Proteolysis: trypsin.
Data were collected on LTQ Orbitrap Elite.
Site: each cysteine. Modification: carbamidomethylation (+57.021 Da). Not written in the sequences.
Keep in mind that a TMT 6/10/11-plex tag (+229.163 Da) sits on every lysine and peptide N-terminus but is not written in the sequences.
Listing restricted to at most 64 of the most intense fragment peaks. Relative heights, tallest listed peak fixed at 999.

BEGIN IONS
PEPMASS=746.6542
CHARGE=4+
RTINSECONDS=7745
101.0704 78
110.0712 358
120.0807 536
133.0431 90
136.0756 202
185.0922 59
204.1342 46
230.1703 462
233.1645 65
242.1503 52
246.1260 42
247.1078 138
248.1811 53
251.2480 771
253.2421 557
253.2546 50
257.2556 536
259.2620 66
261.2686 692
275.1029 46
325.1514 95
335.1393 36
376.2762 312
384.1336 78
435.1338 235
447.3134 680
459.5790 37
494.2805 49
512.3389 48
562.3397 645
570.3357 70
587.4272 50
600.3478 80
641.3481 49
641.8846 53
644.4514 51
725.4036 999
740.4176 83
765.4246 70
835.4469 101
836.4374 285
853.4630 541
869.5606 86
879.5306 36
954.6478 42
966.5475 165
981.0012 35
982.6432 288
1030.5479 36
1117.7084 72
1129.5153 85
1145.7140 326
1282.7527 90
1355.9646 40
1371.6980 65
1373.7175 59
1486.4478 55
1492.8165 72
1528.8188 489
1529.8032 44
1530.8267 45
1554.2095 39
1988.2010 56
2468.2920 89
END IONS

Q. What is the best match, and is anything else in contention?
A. KGPQLYHMDPSGTFIQYDAK (99%)

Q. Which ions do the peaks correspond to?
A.
376.28  y1
447.31  y2
562.34  y3
725.40  y4
853.46  y5
966.55  y6
587.43  b1
644.45  b2
869.56  b4
982.64  b5
1145.71  b6
641.88  b7++
1528.82  b9
835.45  y5-H2O
836.44  y5-NH3
954.65  a5
1117.71  a6
185.09  internal PS
242.15  internal QL
384.13  internal HMD
101.07  imm(Q)
110.07  imm(H)
120.08  imm(F)
136.08  imm(Y)
230.17  intact tag

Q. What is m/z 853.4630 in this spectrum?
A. It is y5 at m/z 853.4630: the last 5 residues (QYDAK), charge 1+.

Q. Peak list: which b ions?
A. b1, b2, b4, b5, b6, b7 and b9.

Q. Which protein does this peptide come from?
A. Proteasome subunit alpha type (MGAL_10B062680, A0A8B6FI99), residues 149 to 168; the same sequence is also encoded elsewhere (other genes: 1).